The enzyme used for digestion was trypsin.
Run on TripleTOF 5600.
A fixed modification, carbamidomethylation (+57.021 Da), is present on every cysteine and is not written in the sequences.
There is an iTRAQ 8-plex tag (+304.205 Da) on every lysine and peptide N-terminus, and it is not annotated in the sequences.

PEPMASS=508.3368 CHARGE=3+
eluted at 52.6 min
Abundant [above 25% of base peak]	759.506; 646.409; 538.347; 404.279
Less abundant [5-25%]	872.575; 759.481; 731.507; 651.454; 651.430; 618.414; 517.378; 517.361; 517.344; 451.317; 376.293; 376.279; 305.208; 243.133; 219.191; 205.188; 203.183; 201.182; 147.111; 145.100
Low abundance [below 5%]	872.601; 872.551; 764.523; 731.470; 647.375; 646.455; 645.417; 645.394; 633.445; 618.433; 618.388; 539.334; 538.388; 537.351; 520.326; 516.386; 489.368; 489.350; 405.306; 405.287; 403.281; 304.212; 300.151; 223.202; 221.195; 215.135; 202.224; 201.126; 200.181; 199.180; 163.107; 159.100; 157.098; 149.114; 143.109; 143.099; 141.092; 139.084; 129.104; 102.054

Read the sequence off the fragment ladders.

The precursor sits at m/z 508.3368 with charge 3+, so the neutral mass is 1521.989 Da.

From the C-terminus, the y series, with water plus one proton (19.018) as its origin:
y1 451.317: +432.299 = K(+304.21)
y2 538.347: +87.030 = S
y3 651.430: +113.083 = L/I
y4 764.523: +113.093 = L/I
Step from the final y ion to the whole peptide (MH+): 758.47 = residues not identified by this step

b ions in order from the N-terminus, measured from a proton (1.007):
b1 404.279: +403.272 = V with the terminal +304.21
b2 517.361: +113.082 = L/I
b3 646.409: +129.048 = E
b4 759.481: +113.072 = L/I
b5 872.575: +113.094 = L/I
Going from the last b ion to the whole peptide (MH+ minus water): 632.41 = residues not identified by this step

The matching peptide is VLELLLSK; 1521.996 Da is its calculated mass. The steps do not tell L from I, so the letters chosen there are not shown by the ladders.

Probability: 0.99
Annotation:
* 451.317 = y1
* 538.347 = y2
* 651.430 = y3
* 764.523 = y4
* 404.279 = b1
* 517.361 = b2
* 646.409 = b3
* 759.481 = b4
* 872.575 = b5
* 376.279 = a1
* 489.368 = a2
* 618.414 = a3
* 243.133 = internal-LE
* 102.054 = imm. E
* 305.208 = intact tag